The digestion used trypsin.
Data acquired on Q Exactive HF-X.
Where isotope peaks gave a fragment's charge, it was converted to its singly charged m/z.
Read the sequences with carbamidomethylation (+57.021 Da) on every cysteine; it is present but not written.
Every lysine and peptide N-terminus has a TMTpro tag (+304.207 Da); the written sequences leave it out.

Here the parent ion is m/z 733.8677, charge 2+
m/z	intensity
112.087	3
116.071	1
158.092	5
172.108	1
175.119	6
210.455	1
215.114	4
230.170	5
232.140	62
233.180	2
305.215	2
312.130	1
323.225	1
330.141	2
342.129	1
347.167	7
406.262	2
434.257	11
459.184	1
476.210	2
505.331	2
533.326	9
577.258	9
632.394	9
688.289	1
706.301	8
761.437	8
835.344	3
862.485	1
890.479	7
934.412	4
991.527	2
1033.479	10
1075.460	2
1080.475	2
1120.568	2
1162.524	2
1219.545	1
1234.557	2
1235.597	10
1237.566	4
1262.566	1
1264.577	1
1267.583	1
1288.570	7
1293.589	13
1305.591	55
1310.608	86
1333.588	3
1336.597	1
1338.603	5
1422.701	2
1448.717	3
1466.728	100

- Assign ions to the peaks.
  175.119 -> y1 +R, 232.140 -> y2 +G, 347.167 -> y3 +N[+0.9840], 476.210 -> y4 +E, 577.258 -> y5 +T, 706.301 -> y6 +E, 835.344 -> y7 +E, 934.412 -> y8 +V, 1033.479 -> y9 +V, 434.257 -> b1 +E, 533.326 -> b2 +V, 632.394 -> b3 +V, 761.437 -> b4 +E, 890.479 -> b5 +E, 991.527 -> b6 +T, 1120.568 -> b7 +E, 1235.597 -> b8 +N[+0.9840], 158.092 -> y1-NH3, 215.114 -> y2-NH3, 330.141 -> y3-NH3, 459.184 -> y4-NH3, 688.289 -> y6-H2O, 406.262 -> a1, 505.331 -> a2, 862.485 -> a5, 1466.728 -> precursor, 112.087 -> immonium R-NH3, 305.215 -> tag ion

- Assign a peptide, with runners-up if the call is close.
  EVVEETEN[+0.9840]GR - 99%

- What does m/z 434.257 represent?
  m/z 434.257 corresponds to b1, i.e. the first residue (E), charge 1+.

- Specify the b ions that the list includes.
  b1, b2, b3, b4, b5, b6, b7 and b8.

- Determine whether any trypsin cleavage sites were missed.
  No site was missed.